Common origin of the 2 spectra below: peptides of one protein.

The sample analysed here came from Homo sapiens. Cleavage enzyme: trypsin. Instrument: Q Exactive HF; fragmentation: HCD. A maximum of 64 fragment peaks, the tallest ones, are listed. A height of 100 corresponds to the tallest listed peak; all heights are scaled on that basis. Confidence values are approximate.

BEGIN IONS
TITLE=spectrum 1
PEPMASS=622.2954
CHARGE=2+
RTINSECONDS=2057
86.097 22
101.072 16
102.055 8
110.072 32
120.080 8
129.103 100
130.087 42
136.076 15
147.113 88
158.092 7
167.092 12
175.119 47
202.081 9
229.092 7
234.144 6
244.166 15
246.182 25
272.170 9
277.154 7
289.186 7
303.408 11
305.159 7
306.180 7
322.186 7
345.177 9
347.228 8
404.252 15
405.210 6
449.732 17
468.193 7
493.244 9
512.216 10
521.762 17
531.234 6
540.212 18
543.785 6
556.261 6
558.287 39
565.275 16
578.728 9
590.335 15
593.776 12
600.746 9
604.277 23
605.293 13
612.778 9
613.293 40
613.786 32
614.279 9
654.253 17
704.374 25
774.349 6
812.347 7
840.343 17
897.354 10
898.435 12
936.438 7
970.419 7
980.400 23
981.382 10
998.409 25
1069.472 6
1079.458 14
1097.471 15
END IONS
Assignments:
147.113	y1
246.182	y2
347.228	y3
404.252	y4
590.335	y5
704.374	y6
898.435	y7
449.732	y7(2+)
493.244	y8(2+)
521.762	y9(2+)
565.275	y10(2+)
593.776	y11(2+)
202.081	b3
540.212	b6
654.253	b7
840.343	b8
897.354	b9
998.409	b10
1097.471	b11
129.103	y1-18
130.087	y1-17
556.261	y10-18(2+)
980.400	b10-18
981.382	b10-17
1079.458	b11-18
812.347	a8
970.419	a10
613.293	precursor-18(2+)
613.786	precursor-17(2+)
110.072	Imm-H
Assignment: GGSGSH(+57.02)NWGTVK, 90%

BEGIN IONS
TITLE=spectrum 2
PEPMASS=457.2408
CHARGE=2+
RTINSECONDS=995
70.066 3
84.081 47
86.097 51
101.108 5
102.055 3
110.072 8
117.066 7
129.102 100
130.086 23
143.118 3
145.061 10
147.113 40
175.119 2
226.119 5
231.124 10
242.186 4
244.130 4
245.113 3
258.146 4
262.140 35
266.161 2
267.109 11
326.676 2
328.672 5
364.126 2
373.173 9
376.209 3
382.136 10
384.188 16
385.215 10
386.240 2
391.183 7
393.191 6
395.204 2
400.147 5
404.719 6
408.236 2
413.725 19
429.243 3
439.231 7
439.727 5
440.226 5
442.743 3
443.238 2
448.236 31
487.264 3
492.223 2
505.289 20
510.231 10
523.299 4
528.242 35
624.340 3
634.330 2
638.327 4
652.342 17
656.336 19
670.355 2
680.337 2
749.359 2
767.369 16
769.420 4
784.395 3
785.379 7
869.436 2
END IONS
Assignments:
147.113	y1
262.140	y2
391.183	y3
528.242	y4
656.336	y5
328.672	y5(2+)
769.420	y6
385.215	y6(2+)
413.725	y7(2+)
145.061	b2
258.146	b3
386.240	b4
523.299	b5
652.342	b6
326.676	b6(2+)
767.369	b7
384.188	b7(2+)
129.102	y1-18
130.086	y1-17
244.130	y2-18
245.113	y2-17
373.173	y3-18
510.231	y4-18
638.327	y5-18
376.209	y6-18(2+)
404.719	y7-18(2+)
505.289	b5-18
634.330	b6-18
749.359	b7-18
117.066	a2
448.236	precursor-18(2+)
242.186	int. LK
266.161	int. KH
267.109	int. HE
364.126	int. HED-18
382.136	int. HED
395.204	int. KHE
84.081	Imm-K-17
86.097	Imm-L/I
101.108	Imm-K
102.055	Imm-E
110.072	Imm-H
Assignment: SGLKHEDK, 99%

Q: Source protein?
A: SERPINE1 mRNA-binding protein 1 (SERBP1, Q8NC51).

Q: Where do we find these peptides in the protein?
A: SGLKHEDK (208-215), GGSGSHNWGTVK (217-228).

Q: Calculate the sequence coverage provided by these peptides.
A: 20 of 408 residues, which is 5%.